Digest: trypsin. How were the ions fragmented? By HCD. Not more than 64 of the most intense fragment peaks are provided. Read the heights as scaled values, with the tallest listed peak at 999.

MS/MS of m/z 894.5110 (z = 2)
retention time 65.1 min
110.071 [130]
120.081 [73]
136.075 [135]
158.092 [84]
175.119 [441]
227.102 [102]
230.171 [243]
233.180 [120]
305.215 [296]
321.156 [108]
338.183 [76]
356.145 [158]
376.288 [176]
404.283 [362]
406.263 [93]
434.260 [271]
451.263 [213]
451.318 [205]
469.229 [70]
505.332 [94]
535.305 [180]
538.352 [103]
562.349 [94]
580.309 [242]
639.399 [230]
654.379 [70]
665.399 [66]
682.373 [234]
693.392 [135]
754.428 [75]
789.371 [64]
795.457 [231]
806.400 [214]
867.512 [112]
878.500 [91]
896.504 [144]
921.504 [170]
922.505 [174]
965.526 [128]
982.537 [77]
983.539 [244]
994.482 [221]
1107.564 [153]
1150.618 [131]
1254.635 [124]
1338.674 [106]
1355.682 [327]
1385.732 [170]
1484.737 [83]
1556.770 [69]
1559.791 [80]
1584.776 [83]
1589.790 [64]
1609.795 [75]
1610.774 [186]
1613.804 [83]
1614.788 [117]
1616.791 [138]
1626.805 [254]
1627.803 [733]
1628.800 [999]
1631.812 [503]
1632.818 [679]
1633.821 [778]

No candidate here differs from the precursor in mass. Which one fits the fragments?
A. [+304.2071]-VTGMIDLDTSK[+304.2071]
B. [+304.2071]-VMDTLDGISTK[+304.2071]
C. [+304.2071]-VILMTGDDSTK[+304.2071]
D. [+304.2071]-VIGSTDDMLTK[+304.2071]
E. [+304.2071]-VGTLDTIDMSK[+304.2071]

[+304.2071]-VTGMIDLDTSK[+304.2071], option A. Tally of matched b and y ions: 12 for A, 3 for B, 4 for C, 2 for D and 4 for E.

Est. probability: 99%
What each peak is: 305.215 (cleaved tag) | 376.288 (a1) | 404.283 (b1) | 434.260 (y5^2) | 451.318 (y1) | 505.332 (b2) | 538.352 (y2) | 562.349 (b3) | 639.399 (y3) | 665.399 (a4) | 693.392 (b4) | 754.428 (y4) | 867.512 (y5) | 921.504 (b6) | 922.505 (b6 13C) | 982.537 (y6)